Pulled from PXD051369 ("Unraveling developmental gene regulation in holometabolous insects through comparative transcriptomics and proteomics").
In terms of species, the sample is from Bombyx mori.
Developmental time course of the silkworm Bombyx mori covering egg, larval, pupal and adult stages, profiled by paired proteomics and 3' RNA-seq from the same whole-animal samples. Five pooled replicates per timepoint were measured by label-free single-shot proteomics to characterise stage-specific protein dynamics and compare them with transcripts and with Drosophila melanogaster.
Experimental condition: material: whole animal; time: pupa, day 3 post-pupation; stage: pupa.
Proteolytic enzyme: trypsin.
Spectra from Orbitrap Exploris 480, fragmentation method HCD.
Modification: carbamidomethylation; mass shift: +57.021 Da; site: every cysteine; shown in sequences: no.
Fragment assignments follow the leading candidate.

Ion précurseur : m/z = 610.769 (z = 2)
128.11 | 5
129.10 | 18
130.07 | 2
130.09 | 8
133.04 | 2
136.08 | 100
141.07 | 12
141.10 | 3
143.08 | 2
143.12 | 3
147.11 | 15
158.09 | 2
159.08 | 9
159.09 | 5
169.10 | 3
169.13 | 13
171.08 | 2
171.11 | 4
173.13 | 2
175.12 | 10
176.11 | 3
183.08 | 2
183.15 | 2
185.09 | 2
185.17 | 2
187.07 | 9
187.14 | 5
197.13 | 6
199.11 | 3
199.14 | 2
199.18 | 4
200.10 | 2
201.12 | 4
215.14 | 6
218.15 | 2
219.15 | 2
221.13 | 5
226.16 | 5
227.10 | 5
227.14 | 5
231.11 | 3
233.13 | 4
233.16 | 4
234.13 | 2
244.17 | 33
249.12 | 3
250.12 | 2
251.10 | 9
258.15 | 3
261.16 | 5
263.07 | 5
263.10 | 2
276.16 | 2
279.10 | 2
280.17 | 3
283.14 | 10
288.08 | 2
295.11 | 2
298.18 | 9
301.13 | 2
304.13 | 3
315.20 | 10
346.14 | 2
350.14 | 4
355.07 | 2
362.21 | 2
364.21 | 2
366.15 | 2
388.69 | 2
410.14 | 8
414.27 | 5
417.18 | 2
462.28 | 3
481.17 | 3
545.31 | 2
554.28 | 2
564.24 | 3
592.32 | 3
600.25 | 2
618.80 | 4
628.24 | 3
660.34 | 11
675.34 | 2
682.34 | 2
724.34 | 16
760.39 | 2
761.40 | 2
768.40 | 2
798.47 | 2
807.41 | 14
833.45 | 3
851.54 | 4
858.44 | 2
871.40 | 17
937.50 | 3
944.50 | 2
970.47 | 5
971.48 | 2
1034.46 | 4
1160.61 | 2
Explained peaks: y1 +K 147.11, y2 +P 244.17, y3 +A 315.20, y4 +F 462.28, y6 +DM[Oxidation] 724.34, y7 +F 871.40, y8 +Y 1034.46, b2 +AD 187.07, b3 +Y 350.14, y1-H2O 129.10, y1-NH3 130.09, y2-H2O 226.16, y2-NH3 227.14, y3-NH3 298.18, y6-CH4SO 660.34, y7-CH4SO 807.41, y8-CH4SO 970.47, a2 159.08, internal-AP-CO 141.10, internal-AP 169.10, internal-DY-CO 251.10, internal-DM[Oxidation] 263.07, internal-FD 263.10, internal-DY 279.10, internal-M[Oxidation]F 295.11, internal-FDM[Oxidation] 410.14, internal-DM[Oxidation]FA 481.17, immonium Y 136.08
Match: ADYFDM[Oxidation]FAPK
Estimated probability: 99%
Mods: oxidation on M6
Chemical formula: C57H77N11O17S
Calculated monoisotopic mass: 1219.5220 Da
Matched intensity: 59%
Cleavages seen: 7 of 9
Precursor neutral mass: 1219.523 Da